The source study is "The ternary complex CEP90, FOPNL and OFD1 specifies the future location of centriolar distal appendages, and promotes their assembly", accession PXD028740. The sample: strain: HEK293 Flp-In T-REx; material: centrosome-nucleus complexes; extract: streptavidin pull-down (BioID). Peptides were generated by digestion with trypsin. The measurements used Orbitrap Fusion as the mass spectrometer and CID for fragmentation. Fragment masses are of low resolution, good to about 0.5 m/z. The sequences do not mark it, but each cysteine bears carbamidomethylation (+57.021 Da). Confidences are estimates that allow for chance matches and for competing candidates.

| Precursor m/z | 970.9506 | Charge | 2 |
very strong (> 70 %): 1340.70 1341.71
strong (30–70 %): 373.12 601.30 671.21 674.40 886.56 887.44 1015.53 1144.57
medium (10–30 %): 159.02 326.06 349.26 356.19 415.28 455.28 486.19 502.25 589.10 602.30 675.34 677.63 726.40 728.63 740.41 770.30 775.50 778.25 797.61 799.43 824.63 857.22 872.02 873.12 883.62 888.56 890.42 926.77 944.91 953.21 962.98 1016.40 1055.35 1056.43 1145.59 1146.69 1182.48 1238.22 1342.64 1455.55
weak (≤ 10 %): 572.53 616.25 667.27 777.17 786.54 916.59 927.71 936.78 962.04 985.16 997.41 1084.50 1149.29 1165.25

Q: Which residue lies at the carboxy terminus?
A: Lysine, symbol K.

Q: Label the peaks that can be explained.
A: 159.02 is imm W | 349.26 is y3 | 415.28 is b3 | 486.19 is b4 | 601.30 is b5 | 602.30 is b5 13C | 671.21 is y12^2 | 674.40 is y6 | 675.34 is y6 13C | 728.63 is y13^2 | 857.22 is y15^2 | 886.56 is y8 | 887.44 is y8 13C | 962.04 is p-H2O^2 | 1015.53 is y9 | 1016.40 is y9 13C | 1144.57 is y10 | 1145.59 is y10 13C | 1340.70 is y12 | 1341.71 is y12 13C

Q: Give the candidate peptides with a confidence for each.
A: VEWADPVEEPDPEVMAK
Estimated confidence: firm

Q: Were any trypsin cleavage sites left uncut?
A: Missed cleavages: none.

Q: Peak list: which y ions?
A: y3, y6, y8, y9, y10, y12, y13 and y15.

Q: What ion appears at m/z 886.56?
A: The peak at m/z 886.56 is the ion y8, which here means the last 8 residues (PDPEVMAK), charge 1+.